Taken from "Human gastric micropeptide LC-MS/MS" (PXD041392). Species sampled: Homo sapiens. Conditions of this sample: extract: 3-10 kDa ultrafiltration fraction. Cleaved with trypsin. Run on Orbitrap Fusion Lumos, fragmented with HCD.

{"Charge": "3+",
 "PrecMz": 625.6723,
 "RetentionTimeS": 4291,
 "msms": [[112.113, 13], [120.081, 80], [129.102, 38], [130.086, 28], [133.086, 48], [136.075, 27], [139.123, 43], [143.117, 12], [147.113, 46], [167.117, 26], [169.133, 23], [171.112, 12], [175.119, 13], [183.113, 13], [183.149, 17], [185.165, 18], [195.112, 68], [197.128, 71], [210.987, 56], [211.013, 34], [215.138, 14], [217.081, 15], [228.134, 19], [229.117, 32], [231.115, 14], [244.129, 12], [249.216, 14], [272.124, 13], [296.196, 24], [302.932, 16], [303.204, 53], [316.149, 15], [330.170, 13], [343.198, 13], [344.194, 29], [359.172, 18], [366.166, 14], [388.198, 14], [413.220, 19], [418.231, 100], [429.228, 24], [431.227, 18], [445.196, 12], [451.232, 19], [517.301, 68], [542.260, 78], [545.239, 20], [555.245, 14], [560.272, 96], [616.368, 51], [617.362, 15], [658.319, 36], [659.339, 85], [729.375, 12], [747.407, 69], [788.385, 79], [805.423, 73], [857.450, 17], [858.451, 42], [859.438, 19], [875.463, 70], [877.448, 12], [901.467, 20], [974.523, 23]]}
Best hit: [Delta:H(2)C(2)]-LGFSEVELVQMVVDGVK
Confidence: 0.85
Mods: an acetaldehyde adduct on the N-terminus
Calculated mass: 1873.9859 Da
Precursor error: +4.9 ppm
Intensity explained: 66%
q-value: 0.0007
Observed mass: 1873.995 Da
Explained peaks: [(112.113, "a1"), (120.081, "imm(F)"), (129.102, "y1-H2O"), (130.086, "y1-NH3"), (147.113, "y1"), (169.133, "a2"), (197.128, "b2"), (217.081, "internal-SE"), (228.134, "internal-VQ"), (229.117, "internal-EV"), (231.115, "internal-MV"), (272.124, "internal-VDG"), (303.204, "y3"), (316.149, "internal-SEV"), (344.194, "b3"), (359.172, "internal-VQM"), (413.220, "b4-H2O"), (418.231, "y4"), (429.228, "y8-H2O^2"), (431.227, "b4"), (445.196, "internal-SEVE"), (517.301, "y5"), (542.260, "b5-H2O"), (560.272, "b5"), (616.368, "y6"), (659.339, "b6"), (747.407, "y7"), (788.385, "b7"), (857.450, "y8-H2O"), (858.451, "y8-NH3"), (859.438, "y16-H2O^2"), (875.463, "y8"), (901.467, "b8"), (974.523, "y9")]